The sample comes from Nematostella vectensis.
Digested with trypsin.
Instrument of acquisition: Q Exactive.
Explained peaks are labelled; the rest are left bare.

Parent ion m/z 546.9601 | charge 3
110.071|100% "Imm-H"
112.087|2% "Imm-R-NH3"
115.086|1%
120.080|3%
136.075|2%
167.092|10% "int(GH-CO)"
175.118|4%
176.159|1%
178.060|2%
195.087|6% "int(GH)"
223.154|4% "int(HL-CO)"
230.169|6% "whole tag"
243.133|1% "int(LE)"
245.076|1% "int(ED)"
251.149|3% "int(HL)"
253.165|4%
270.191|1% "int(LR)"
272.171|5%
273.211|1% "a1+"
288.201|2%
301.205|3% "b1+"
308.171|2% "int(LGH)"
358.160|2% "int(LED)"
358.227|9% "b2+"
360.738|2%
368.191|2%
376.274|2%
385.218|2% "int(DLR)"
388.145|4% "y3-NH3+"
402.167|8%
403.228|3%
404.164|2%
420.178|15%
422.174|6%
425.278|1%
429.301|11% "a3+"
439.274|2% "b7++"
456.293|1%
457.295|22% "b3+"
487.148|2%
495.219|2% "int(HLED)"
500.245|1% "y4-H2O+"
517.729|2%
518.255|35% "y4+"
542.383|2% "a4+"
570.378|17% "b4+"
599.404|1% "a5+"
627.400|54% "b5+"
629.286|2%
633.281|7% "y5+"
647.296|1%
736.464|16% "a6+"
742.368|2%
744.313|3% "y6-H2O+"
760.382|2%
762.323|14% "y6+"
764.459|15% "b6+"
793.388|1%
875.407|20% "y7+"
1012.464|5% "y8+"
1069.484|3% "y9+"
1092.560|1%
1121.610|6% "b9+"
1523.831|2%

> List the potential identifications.
(tmt)-AGVLGHLEDLRDD (0.99)

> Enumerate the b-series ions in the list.
b1, b2, b3, b4, b5, b6, b7 and b9.

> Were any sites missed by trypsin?
1 left uncut: after R11.